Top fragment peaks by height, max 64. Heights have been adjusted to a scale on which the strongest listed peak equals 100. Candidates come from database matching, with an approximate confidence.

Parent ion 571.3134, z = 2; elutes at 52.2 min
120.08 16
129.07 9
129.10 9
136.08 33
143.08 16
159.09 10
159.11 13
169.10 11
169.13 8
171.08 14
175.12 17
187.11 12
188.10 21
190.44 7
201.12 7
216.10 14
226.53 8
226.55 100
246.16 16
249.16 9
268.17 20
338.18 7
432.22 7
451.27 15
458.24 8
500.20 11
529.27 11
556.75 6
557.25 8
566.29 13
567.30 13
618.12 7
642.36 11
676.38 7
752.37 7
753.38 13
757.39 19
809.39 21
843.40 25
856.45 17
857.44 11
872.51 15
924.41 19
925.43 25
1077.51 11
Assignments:
mz,ion
175.12,y(1)
246.16,y(2)
458.24,y(4)
529.27,y(5)
642.36,y(6)
757.39,y(7)
856.45,y(8)
187.11,b(2)
169.10,b(2)-H2O
268.17,b(3)-H2O
159.11,a(2)
First choice: VSVVDLAPDAR, 99%
PTMs: none | Chemical formula: C49H84N14O17 | Error: -1.4 ppm | Bond coverage: 8 of 10
Further peaks fit a co-eluting peptide: NTDGWDIYR, charge 2, m/z 570.26; its peaks: b(2) 216.10, y(2) 338.18, y(3) 451.27, y(4) 566.29, y(5) 752.37, y(6) 809.39

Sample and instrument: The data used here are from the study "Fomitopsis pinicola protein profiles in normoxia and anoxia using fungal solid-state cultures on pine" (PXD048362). The origin of the sample is Fomitopsis pinicola. The proteins underwent trypsin digestion. Instrument for these spectra: Orbitrap Exploris 480.